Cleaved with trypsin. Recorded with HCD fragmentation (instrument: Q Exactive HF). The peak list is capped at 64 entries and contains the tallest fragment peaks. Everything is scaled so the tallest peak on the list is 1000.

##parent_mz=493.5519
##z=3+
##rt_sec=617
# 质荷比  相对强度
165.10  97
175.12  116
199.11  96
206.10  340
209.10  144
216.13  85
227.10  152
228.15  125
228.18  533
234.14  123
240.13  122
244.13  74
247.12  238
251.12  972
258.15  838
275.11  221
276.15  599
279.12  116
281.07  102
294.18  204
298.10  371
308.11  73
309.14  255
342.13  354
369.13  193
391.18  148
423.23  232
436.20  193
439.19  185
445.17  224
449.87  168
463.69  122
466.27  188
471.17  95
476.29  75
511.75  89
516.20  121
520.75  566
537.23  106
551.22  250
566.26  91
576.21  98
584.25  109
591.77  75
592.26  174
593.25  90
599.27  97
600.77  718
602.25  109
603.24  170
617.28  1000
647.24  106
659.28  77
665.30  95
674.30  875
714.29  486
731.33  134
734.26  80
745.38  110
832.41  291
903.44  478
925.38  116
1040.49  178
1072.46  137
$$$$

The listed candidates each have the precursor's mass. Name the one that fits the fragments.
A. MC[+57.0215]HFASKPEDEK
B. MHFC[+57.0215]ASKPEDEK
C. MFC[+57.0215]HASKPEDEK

MFC[+57.0215]HASKPEDEK (C). Matched ions (b and y): 12 for A, 12 for B and 15 for C.

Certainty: 99%
Annotated peaks: 199.11 is PE-CO internal, 209.10 is HA internal, 216.13 is SK internal, 227.10 is PE internal, 251.12 is a2, 258.15 is y2-H2O, 276.15 is y2, 279.12 is b2, 298.10 is C[+57.0215]H internal, 308.11 is FC[+57.0215] internal, 309.14 is y5^2+, 342.13 is PED internal, 369.13 is C[+57.0215]HA internal, 391.18 is y3, 445.17 is FC[+57.0215]H internal, 449.87 is y11^3+, 471.17 is PEDE internal, 511.75 is y9-H2O^2+, 516.20 is FC[+57.0215]HA internal, 520.75 is y9^2+, 576.21 is b4, 591.77 is y10-H2O^2+, 592.26 is y10-NH3^2+, 593.25 is b10-H2O^2+, 599.27 is y5-H2O, 600.77 is y10^2+, 602.25 is b10^2+, 617.28 is y5, 647.24 is b5, 665.30 is y11-H2O^2+, 674.30 is y11^2+, 745.38 is y6, 832.41 is y7, 903.44 is y8, 1040.49 is y9